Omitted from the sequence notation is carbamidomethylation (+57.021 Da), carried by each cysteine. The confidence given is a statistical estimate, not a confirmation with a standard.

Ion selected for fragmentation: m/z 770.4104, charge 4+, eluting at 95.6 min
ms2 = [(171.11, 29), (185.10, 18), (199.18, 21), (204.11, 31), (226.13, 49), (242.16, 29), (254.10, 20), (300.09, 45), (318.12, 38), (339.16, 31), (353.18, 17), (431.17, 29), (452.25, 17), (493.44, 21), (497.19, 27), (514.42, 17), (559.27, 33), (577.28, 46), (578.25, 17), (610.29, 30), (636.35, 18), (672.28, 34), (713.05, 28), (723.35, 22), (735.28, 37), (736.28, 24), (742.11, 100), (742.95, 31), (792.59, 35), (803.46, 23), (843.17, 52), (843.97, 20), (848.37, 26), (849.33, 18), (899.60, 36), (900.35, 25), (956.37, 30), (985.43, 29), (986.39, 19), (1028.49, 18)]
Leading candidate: STELQLPSSPQLITTPTLWHLGTPFEGK 0.99
Precursor error: +1.7 ppm
Share of listed intensity explained: 62%
Cleavages seen: 14 of 27
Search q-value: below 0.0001
Measured neutral mass: 3077.612 Da
Identified fragments:
y2	204.11
y5	577.28
y7	735.28
y8	848.37
y9	985.43
y9^2+	493.44
y14^2+	792.59
y15^2+	843.17
y16^2+	899.60
y17^2+	956.37
y19^3+	713.05
b3	318.12
b4	431.17
b5	559.27
b6	672.28
b2-H2O	171.11
b3-H2O	300.09
y13^2+ or y20^3+	742.11
y5 M+1	578.25
y8 M+1	849.33
y9 M+1	986.39

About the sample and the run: Biological source: Salmonella phage SPN3US. Digestion: trypsin. Acquisition instrument: Orbitrap Fusion Lumos. Fragment tolerance: 0.5 m/z.